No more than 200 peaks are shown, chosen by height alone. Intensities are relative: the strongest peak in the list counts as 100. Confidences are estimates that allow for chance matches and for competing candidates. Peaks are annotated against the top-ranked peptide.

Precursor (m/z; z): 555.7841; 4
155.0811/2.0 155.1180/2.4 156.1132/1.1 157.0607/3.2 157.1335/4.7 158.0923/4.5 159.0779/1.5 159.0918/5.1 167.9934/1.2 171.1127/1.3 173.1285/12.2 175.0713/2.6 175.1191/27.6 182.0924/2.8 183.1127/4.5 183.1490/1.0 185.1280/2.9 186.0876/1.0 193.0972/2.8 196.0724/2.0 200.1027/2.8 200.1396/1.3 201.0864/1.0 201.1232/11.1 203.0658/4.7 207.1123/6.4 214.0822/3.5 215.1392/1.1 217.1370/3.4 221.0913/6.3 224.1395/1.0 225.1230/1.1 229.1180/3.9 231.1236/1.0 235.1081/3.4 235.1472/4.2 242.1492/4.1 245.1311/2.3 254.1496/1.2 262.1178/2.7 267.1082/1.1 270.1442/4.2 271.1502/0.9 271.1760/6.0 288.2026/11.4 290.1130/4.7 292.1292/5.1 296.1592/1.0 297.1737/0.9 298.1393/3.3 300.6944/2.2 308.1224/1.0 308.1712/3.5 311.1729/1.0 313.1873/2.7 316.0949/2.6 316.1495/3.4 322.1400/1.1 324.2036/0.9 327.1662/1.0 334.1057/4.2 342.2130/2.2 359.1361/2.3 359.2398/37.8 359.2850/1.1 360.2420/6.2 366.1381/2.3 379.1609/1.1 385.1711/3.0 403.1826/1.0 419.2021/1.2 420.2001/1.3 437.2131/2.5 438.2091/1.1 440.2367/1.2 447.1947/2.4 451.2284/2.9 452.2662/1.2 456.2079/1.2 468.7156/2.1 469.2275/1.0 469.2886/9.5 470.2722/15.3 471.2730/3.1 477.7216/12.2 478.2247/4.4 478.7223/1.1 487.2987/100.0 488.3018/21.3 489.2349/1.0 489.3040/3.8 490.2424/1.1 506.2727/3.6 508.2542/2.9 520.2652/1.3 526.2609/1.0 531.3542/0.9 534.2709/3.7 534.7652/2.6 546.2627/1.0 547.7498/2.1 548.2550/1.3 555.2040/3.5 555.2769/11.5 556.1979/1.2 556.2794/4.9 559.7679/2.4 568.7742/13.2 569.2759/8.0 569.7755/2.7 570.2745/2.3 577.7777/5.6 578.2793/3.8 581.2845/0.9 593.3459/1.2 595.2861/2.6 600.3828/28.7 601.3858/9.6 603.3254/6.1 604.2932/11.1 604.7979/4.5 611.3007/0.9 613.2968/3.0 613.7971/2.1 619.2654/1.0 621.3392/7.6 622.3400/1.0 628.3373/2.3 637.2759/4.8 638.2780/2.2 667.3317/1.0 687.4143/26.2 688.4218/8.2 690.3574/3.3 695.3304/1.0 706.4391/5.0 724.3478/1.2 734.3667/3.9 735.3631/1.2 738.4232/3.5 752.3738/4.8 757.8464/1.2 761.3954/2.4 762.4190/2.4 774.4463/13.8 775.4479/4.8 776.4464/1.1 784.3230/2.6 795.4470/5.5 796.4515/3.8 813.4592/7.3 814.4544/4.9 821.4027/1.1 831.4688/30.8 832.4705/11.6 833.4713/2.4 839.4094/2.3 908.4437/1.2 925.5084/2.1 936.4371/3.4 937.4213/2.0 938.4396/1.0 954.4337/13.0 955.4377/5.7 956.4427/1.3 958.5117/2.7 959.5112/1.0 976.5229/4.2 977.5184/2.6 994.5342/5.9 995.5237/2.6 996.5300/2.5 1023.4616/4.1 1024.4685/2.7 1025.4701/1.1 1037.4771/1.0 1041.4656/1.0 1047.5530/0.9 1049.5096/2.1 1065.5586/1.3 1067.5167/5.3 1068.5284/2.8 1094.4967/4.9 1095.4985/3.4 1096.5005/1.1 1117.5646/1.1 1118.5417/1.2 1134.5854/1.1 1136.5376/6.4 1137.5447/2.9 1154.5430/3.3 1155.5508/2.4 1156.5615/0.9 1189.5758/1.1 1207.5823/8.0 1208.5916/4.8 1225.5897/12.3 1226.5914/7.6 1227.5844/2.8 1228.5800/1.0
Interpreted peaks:
- y1, 175.1191
- y2, 288.2026
- y3, 359.2398
- y4, 487.2987
- y5, 600.3828
- y5++, 300.6944
- y6, 687.4143
- y7, 774.4463
- y8, 831.4688
- y9, 994.5342
- y10, 1065.5586
- b3, 438.2091
- b9++, 534.7652
- b12++, 695.3304
- y1-NH3, 158.0923
- y2-NH3, 271.1760
- y3-NH3, 342.2130
- y4-H2O, 469.2886
- y4-NH3, 470.2722
- y8-H2O, 813.4592
- y9-H2O, 976.5229
- y10-H2O, 1047.5530
- y11-H2O, 1134.5854
- b3-H2O, 420.2001
- b8-H2O, 937.4213
- int. SS-H2O, 157.0607
- int. AL-CO, 157.1335
- int. SA, 159.0779
- int. LS-CO, 173.1285
- int. SS, 175.0713
- int. LS-H2O, 183.1127
- int. AL, 185.1280
- int. YG-CO, 193.0972
- int. QA, 200.1027
- int. EA, 201.0864
- int. LS, 201.1232
- int. SD, 203.0658
- int. AY-CO, 207.1123
- int. LM-CO, 217.1370
- int. YG, 221.0913
- int. DL, 229.1180
- int. AY, 235.1081
- int. IQ, 242.1492
- int. LM, 245.1311
- int. HE, 267.1082
- int. YGS-H2O, 290.1130
- int. AYG, 292.1292
- int. SDL-H2O, 298.1393
- int. YGS, 308.1224
- int. IQA, 313.1873
- int. MSD-H2O, 316.0949
- int. SDL, 316.1495
- int. SAY, 322.1400
- int. MSD, 334.1057
- int. SAYG, 379.1609
- int. SDLS, 403.1826
- int. HEAL, 451.2284
- y3 M+1, 360.2420
- y4-NH3 M+1, 471.2730
- y4 M+1, 488.3018
- y4 M+2, 489.3040
- y5 M+1, 601.3858
- y6 M+1, 688.4218
- y7 M+1, 775.4479
- y7 M+2, 776.4464
- y8 M+1, 832.4705
- y8 M+2, 833.4713
- y9-H2O M+1, 977.5184
Likeliest peptide: [Carbamyl]-KHEALMSDLSAYGSSIQALR
Confidence: probable
Formula: C94H154N28O32S
Error: +3.1 ppm
Intensity explained: 58%
Cleavages seen: 12 of 19
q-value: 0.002
Protein's organism: Mus musculus
Order not shown by the fragments: K1-E3, A4-L9

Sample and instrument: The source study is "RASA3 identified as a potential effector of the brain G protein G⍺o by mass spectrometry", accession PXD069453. Organism of origin: Mus musculus. Sample conditions: material: whole brain lysate immunoprecipitate; treatment: anti-Gαo IP, GDP; dose: 100 µM nucleotide; extract: gel plug in-gel tryptic digest. Proteolytic enzyme: trypsin. Peptides were fragmented with HCD and the spectra were recorded on Q Exactive Plus.